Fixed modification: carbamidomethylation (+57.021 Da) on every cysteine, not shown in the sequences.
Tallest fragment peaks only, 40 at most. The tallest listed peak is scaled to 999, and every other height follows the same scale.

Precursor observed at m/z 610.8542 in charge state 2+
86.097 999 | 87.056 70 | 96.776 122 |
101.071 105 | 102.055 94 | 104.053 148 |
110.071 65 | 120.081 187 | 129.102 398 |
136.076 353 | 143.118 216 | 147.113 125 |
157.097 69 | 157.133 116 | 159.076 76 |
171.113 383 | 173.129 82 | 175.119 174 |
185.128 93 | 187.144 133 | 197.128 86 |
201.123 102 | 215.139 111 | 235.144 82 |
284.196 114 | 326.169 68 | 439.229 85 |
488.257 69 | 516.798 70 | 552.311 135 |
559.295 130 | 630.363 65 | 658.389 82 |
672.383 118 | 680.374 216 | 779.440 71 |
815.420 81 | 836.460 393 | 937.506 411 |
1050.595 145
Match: VALTGVQLTYR
Reliability: 99%
Not ruled out: none
Explained intensity: 75%
Cleavages seen: 8 of 10
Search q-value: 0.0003
Residues the ladder does not order: V1-A2, T9-Y10
Labelled peaks: 86.097 -> imm. L/I | 937.506 -> y8 | 129.102 -> internal GV-CO | 836.460 -> y7 | 171.113 -> b2 | 136.076 -> imm. Y | 143.118 -> a2 | 680.374 -> y5 | 175.119 -> y1 | 1050.595 -> y9 | 552.311 -> y4 | 187.144 -> internal LT-CO | 157.133 -> internal AL-CO | 284.196 -> b3 | 215.139 -> internal LT | 101.071 -> imm. Q | 185.128 -> internal AL | 197.128 -> internal LT-H2O | 439.229 -> y3 | 159.076 -> internal TG | 779.440 -> y6 | 516.798 -> y9-H2O++ | 157.097 -> internal GV

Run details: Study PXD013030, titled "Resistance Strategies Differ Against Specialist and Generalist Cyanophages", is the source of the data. Sample conditions: organism: Synechococcus; treatment: cyanophage infection. Protein cleavage by trypsin. Precursors were fragmented using HCD; instrument: Q Exactive.